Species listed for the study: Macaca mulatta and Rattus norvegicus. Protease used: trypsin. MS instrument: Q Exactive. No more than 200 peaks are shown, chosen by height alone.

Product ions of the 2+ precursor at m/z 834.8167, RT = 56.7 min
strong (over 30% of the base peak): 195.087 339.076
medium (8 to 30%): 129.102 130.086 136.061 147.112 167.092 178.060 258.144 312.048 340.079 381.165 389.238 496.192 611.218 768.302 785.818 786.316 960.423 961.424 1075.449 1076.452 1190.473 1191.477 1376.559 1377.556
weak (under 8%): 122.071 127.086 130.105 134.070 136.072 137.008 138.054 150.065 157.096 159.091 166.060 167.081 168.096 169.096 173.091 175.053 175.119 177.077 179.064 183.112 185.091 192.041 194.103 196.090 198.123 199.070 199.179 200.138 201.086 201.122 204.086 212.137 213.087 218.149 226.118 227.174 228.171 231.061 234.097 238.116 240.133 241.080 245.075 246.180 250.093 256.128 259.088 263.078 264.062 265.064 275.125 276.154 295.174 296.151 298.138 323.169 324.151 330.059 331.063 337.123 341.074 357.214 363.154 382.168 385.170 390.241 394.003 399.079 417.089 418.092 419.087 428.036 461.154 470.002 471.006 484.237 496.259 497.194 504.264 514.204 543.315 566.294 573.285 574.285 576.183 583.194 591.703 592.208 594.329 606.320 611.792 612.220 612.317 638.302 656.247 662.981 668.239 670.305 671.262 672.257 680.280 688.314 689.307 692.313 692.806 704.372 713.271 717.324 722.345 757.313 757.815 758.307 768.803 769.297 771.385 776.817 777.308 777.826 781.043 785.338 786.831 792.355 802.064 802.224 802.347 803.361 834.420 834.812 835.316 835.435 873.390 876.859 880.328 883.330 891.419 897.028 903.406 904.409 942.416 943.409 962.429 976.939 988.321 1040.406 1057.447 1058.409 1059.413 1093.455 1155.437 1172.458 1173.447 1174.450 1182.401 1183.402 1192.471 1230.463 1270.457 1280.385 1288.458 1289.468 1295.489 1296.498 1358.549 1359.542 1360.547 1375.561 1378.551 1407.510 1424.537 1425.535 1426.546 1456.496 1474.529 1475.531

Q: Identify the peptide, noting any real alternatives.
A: GHWDDGTNDS[Phospho]DLEK (99%)

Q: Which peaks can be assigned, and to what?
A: y1-H2O+ 129.102, y1-NH3+ 130.086, y1-H2O+ iso1 130.105, y1+ 147.112, W immonium 159.091, a2+ 167.092, a2+ iso1 168.096, b2-H2O+ 177.077, b2+ 195.087, b2+ iso1 196.090, internal-DD 231.061, y2-H2O+ 258.144, y2+ 276.154, b3-H2O+ 363.154, b3+ 381.165, b3+ iso1 382.168, y3+ 389.238, y3+ iso1 390.241, b4+ 496.192, b4+ iso1 497.194, y4+ 504.264, y5-H3PO4+ 573.285, y5-H3PO4+ iso1 574.285, b11-H3PO4++ 591.703, b11-H3PO4++ iso1 592.208, b5+ 611.218, b5+ iso1 612.220, b6+ 668.239, y5+ 671.262, y6-H3PO4+ 688.314, y13-H3PO4++ 757.313, y13-H3PO4++ iso1 757.815, precursor-H3PO4++ 785.818, precursor-H3PO4++ iso1 786.316, y7-H3PO4+ 802.347, precursor++ 834.812, precursor++ iso1 835.316, b8+ 883.330, y8-H3PO4+ 903.406, y8-H3PO4+ iso1 904.409, y9-H3PO4+ 960.423, y9-H3PO4+ iso1 961.424, y9-H3PO4+ iso2 962.429, y9+ 1058.409, y9+ iso1 1059.413, y10-H3PO4+ 1075.449, y10-H3PO4+ iso1 1076.452, b11-H3PO4+ 1182.401, b11-H3PO4+ iso1 1183.402, y11-H3PO4+ 1190.473, y11-H3PO4+ iso1 1191.477, y11-H3PO4+ iso2 1192.471, b11+ 1280.385, y11+ 1288.458, y11+ iso1 1289.468, b12-H3PO4+ 1295.489, b12-H3PO4+ iso1 1296.498, y12-H3PO4+ 1376.559, y12-H3PO4+ iso1 1377.556, y12-H3PO4+ iso2 1378.551, b13-H3PO4+ 1424.537, b13-H3PO4+ iso1 1425.535, b13-H3PO4+ iso2 1426.546, y12+ 1474.529, y12+ iso1 1475.531

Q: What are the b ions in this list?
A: b2, b3, b4, b5, b6, b8 and b11.

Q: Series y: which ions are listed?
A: y1, y2, y3, y4, y5, y9, y11 and y12.